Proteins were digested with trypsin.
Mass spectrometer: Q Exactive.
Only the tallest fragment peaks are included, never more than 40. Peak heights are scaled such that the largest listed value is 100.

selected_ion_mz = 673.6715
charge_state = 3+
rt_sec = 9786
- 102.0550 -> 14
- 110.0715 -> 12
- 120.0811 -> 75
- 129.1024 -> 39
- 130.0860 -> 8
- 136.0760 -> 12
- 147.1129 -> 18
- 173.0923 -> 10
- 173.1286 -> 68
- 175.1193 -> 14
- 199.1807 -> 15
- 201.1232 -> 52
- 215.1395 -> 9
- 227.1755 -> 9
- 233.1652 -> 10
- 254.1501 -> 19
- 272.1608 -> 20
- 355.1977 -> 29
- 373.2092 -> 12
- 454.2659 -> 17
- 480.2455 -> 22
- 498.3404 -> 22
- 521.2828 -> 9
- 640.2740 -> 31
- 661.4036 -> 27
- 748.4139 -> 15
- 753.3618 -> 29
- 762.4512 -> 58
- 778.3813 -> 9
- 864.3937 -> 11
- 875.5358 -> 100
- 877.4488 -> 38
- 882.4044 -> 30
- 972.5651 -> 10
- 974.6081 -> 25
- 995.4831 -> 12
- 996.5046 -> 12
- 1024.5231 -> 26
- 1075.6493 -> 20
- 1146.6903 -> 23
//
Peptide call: VGNLHGGIEFLQ[Deamidated]LC[Carbamidomethyl]GFEK
Match probability: 99%
Mods: deamidation on Q12 and carbamidomethylation on C14
Molecular formula: C91H139N23O27S
Precursor mass error: -0.2 ppm
Explained intensity: 39%
Backbone bonds with an ion: 9 of 17
Observed mass: 2017.993 Da
Peak identities: 102.0550 is immonium E, 110.0715 is immonium H, 120.0811 is immonium F, 129.1024 is a2+, 130.0860 is y1-NH3+, 147.1129 is y1+, 480.2455 is y4+, 521.2828 is b5+, 640.2740 is y5+, 748.4139 is b8+, 753.3618 is y6+, 864.3937 is y7-H2O+, 877.4488 is b9+, 882.4044 is y7+, 995.4831 is y8+, 1024.5231 is b10+